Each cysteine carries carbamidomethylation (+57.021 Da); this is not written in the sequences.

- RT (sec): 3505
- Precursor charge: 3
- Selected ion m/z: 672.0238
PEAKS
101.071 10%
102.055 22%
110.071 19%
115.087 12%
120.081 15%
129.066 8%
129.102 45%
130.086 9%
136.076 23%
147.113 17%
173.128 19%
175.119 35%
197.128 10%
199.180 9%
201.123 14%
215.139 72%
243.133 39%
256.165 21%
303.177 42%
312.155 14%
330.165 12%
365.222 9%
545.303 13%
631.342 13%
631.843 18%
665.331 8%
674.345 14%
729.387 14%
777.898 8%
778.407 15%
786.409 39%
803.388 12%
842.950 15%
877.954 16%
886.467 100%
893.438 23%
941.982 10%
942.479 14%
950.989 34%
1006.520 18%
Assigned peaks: y1 at 175.119 | y2 at 303.177 | y4 at 545.303 | y5 at 674.345 | y6 at 803.388 | y11^2+ at 729.387 | y12^2+ at 786.409 | y13^2+ at 842.950 | y14^2+ at 886.467 | y15^2+ at 950.989 | b2 at 243.133 | b3 at 330.165 | y12-NH3^2+ at 777.898 | y14-NH3^2+ at 877.954 | y15-H2O^2+ at 941.982 | y15-NH3^2+ at 942.479 | b3-H2O at 312.155 | a2 at 215.139 | internal-SL-CO at 173.128 | internal-SL at 201.123 | imm Q at 101.071 | imm E at 102.055
Interpretation: LESLNIQREKEELEQR, 0.99
Explained intensity: 66% | Backbone bonds with an ion: 10 of 15 | Protein's organism: Homo sapiens | Stretches of unproven order: I6-K10, L13-E14

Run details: The sample under study is from Homo sapiens. Experimental condition: strain: ZR-75-1; material: cultured breast cancer cells; health: breast carcinoma cell line; method: label-free LC-MS/MS, Q Exactive. The protease here was trypsin. These are HCD spectra.